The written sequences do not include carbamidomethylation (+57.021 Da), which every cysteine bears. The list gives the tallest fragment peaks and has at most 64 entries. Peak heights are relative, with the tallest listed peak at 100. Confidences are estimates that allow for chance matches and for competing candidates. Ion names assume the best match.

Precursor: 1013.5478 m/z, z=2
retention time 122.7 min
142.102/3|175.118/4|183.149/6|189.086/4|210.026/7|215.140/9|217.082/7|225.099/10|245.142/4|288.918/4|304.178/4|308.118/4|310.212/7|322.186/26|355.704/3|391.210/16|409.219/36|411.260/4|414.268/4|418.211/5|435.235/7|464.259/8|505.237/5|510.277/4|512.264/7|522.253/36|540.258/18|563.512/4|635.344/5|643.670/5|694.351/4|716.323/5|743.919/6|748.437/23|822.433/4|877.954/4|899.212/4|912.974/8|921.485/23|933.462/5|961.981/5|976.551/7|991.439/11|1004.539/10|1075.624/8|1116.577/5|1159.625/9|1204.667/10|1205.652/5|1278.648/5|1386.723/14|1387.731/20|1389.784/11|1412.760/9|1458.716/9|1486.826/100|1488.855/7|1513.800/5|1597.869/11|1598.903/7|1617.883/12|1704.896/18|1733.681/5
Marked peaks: 225.099 internal HS, 304.178 b3-H2O, 322.186 b3, 391.210 b4-H2O, 409.219 b4, 411.260 internal LISP, 418.211 y3-NH3, 435.235 y3, 505.237 y4-NH3, 512.264 a5, 522.253 b5-H2O, 540.258 b5, 635.344 y5, 743.919 y13(2+), 748.437 y6, 822.433 b8, 912.974 y16-NH3(2+), 921.485 y16(2+), 933.462 b9-H2O, 976.551 y8, 1004.539 p-H2O(2+), 1075.624 y9, 1204.667 y10, 1278.648 b12, 1389.784 y12, 1486.826 y13, 1617.883 y14, 1704.896 y15
Peptide call: ALHSMPGKEVLDLISPRY
Chance of being right: 0.99
Lower-ranked matches: none
Modified residues: none
Precursor error: +4.6 ppm
Backbone bonds with an ion: 11 of 17
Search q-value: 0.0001
Measured neutral mass: 2025.081 Da
Residues the ladder does not order: A1-L2, G7-K8, L11-D12, I14-S15, P16-Y18

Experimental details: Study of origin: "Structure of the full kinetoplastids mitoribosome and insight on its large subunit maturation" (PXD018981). Species listed for the study: Leishmania tarentolae and Trypanosoma cruzi cruzi. The digesting enzyme was trypsin. For these measurements the instrument was Q Exactive.